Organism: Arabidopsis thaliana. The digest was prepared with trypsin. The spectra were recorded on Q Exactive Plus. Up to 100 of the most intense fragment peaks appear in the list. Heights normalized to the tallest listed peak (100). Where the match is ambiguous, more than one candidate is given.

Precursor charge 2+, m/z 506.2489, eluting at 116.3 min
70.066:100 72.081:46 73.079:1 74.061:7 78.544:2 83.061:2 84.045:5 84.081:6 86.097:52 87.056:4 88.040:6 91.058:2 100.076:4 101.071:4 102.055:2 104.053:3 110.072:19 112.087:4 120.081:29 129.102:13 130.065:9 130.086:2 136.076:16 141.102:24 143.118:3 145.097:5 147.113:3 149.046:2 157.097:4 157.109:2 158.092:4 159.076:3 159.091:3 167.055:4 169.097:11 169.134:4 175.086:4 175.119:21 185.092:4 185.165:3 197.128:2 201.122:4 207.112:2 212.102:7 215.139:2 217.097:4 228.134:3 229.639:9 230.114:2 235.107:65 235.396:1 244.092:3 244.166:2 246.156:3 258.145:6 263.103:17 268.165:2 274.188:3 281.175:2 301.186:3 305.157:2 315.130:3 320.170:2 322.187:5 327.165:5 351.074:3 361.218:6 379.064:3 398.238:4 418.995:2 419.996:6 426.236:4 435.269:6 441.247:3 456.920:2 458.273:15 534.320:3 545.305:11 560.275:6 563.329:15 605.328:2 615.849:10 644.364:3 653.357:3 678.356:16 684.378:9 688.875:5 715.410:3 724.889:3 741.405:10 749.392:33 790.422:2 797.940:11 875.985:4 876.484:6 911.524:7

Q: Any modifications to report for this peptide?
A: Modifications to report: none.

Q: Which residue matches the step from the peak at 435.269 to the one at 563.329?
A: The match is glutamine (Q): gap 128.060, residue mass 128.059.

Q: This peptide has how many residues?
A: 8 residues long.

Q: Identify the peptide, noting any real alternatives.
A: DFADQLFR
How sure: 99%
Could also be: none

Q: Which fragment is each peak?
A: immonium Q-NH3 (84.045), immonium L/I (86.097), a1 (88.040), immonium Q (101.071), immonium R-NH3 (112.087), immonium F (120.081), y1-H2O (157.109), y1-NH3 (158.092), y1 (175.119), a2 (235.107), b2 (263.103), y2-NH3 (305.157), int(ADQ) (315.130), y2 (322.187), y3 (435.269), y4 (563.329), y5 (678.356), y6 (749.392)